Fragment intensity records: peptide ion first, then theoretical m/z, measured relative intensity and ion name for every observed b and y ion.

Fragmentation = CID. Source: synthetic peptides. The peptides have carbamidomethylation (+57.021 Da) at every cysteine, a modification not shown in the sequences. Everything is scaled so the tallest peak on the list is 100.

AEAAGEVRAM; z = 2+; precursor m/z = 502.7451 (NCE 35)
-----
150.06  3% y1
201.09  39% b2
221.10  10% y2
272.12  36% b3
343.16  33% b4
377.20  33% y3
392.70  8% b8^2
400.18  8% b5
402.71  42% y8^2
428.22  17% b9^2
467.23  6% y9^2
476.26  48% y4
529.23  20% b6
605.31  18% y5
628.29  17% b7
662.33  100% y6
733.37  43% y7
784.39  20% b8
804.40  59% y8
855.43  15% b9
-----

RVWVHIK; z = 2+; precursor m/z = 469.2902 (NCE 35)
-----
147.11  7% y1
260.20  16% y2
339.70  100% b5^2
391.24  2% y6^2
396.24  25% b6^2
397.26  6% y3
442.26  5% b3
496.32  2% y4
541.32  30% b4
678.38  68% b5
682.40  2% y5
781.47  3% y6
791.47  41% b6
-----

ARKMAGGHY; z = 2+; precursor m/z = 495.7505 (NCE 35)
-----
319.14  4% y2
356.24  2% b3
376.16  2% y3
382.18  4% y7^2
405.21  100% b8^2
433.18  2% y4
460.23  2% y8^2
487.28  23% b4
504.22  2% y5
558.32  3% b5
615.34  2% b6
635.26  3% y6
672.36  9% b7
763.36  3% y7
-----